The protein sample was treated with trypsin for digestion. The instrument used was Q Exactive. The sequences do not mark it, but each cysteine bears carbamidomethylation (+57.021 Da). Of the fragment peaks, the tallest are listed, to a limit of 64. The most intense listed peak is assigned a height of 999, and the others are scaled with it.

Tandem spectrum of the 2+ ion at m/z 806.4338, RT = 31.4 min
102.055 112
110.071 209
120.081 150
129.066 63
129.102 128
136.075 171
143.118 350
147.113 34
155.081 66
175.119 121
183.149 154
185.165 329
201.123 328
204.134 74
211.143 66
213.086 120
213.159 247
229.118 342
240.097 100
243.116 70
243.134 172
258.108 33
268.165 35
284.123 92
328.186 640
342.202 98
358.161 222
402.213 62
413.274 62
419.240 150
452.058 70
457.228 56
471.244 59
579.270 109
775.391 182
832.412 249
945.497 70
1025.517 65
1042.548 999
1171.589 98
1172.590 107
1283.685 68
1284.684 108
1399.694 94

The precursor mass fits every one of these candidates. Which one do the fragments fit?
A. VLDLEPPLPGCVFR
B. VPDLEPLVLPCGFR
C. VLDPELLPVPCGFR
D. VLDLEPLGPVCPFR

Choice D, VLDLEPLGPVCPFR. A count of matched b and y ions gives 8 for A, 1 for B, 7 for C and 12 for D.

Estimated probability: 99%
Annotated peaks: Imm-E at 102.055, Imm-F at 120.081, internal-GP at 155.081, y1 at 175.119, internal-PL-CO at 183.149, a2 at 185.165, internal-LD-CO at 201.123, internal-PL at 211.143, b2 at 213.159, internal-LD at 229.118, internal-LE at 243.134, internal-PLG at 268.165, b3 at 328.186, internal-LDL at 342.202, internal-DLE at 358.161, y3-NH3 at 402.213, y3 at 419.240, internal-LDLE at 471.244, y4 at 579.270, y6 at 775.391, y7 at 832.412, y8 at 945.497, y9-NH3 at 1025.517, y9 at 1042.548, y10 at 1171.589, y10 isotope at 1172.590, y11 at 1284.684, y12 at 1399.694